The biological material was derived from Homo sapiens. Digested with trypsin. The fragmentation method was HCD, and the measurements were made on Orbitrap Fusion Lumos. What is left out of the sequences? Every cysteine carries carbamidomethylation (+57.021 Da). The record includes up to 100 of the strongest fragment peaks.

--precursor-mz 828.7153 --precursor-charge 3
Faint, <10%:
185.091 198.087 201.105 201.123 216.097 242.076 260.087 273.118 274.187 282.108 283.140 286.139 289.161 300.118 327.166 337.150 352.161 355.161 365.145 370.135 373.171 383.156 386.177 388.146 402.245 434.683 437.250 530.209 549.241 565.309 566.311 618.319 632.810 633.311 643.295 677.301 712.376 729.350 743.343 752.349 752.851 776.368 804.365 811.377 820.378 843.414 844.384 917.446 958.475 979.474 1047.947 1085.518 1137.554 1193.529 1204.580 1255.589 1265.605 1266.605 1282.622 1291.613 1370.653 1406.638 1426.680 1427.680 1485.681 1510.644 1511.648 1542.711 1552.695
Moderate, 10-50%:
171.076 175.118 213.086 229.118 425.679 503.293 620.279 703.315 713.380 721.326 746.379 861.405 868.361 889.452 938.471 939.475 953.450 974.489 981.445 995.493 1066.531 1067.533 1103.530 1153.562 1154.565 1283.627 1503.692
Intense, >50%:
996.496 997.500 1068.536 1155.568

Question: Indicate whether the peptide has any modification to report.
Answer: Yes, the peptide is modified: oxidation on M7.

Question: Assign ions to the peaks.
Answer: 981.445 [b_8], 861.405 [y_7], 868.361 [b_7], 974.489 [y_8], 1503.692 [y_13], 953.450 [a_8], 746.379 [y_6], 175.118 [y_1], 503.293 [y_4], 703.315 [b_6-H2O], 1103.530 [y_9], 425.679 [b_7-H2O^2], 721.326 [b_6], 620.279 [b_5], 300.118 [internal PDS], 1291.613 [y_11], 352.161 [b_6-H2O^2], 618.319 [y_5], 1204.580 [y_10], 804.365 [b_7-CH4SO], 917.446 [b_8-CH4SO], 289.161 [y_2], 1193.529 [b_10], 1406.638 [y_12], 729.350 [y_6-NH3], 752.851 [y_13^2+i], 549.241 [b_4], 752.349 [y_13^2], 1511.648 [b_13+i], 530.209 [internal PDSTE], 1485.681 [y_13-H2O], 1510.644 [b_13], 386.177 [b_3], 434.683 [b_7^2], 402.245 [y_3], 282.108 [internal PDS-H2O], 643.295 [internal PDSTEI], 743.343 [y_13-H2O^2], 844.384 [y_7-NH3], 1085.518 [y_9-H2O]

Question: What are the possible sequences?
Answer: {"RNDYATM[+15.9949]LPDSTEIDQDTINR": 0.99}

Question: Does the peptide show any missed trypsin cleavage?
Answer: 1 left uncut: after R1.